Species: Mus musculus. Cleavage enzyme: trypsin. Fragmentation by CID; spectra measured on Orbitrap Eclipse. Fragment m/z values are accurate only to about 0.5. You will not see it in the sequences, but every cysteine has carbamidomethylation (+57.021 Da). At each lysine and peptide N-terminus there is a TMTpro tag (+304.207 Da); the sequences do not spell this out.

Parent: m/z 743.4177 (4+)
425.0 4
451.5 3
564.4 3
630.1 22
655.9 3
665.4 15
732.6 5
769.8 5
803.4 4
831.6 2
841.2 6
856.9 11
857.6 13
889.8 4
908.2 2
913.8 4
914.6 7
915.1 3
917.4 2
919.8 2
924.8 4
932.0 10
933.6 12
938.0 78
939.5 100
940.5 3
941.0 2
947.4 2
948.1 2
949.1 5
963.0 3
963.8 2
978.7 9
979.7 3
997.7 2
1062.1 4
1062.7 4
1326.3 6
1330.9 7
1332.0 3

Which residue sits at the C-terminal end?
Lysine, K.

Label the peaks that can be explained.
630.1: b9++
665.4: y3 or b13+++
856.9: y18+++ or y10++
978.7: y6
914.6: y11++
425.0: b5++
1062.1: y14++
451.5: y1
979.7: y6 isotope
963.0: y12++
831.6: b5-NH3

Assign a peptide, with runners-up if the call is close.
VCAGRPTPDSQSKPSETLK
Match confidence: 99%

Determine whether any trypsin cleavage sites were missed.
None present.

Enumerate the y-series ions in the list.
y1, y6, y11, y12 and y14.